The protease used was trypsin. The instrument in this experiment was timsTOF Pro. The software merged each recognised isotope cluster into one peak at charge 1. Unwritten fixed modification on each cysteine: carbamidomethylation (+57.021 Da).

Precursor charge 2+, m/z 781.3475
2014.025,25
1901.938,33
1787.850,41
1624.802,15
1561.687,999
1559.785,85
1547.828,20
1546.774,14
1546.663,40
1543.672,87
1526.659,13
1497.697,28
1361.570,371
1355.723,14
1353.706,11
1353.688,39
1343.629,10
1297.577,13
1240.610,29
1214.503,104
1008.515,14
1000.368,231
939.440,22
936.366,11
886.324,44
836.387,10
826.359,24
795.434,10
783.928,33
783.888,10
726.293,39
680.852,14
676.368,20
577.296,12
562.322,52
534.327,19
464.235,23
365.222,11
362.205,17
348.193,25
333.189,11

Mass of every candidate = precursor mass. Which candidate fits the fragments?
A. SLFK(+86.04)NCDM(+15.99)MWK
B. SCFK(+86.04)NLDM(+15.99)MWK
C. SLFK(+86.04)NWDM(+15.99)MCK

Answer: A
Number of matched b and y ions: 11 for A, 4 for B and 7 for C.

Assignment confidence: high
Other candidates: SLFK(+86.04)NCDMM(+15.99)WK (very low)
Peak labels, taking the likeliest candidate:
y2	333.189
b3	348.193
y3	464.235
a4	534.327
b4	562.322
b5	676.368
y5	726.293
b6	836.387
y6	886.324
y7-CH4SO	936.366
y7	1000.368
y8	1214.503
y9-CH4SO	1297.577
y9	1361.570
p	1561.687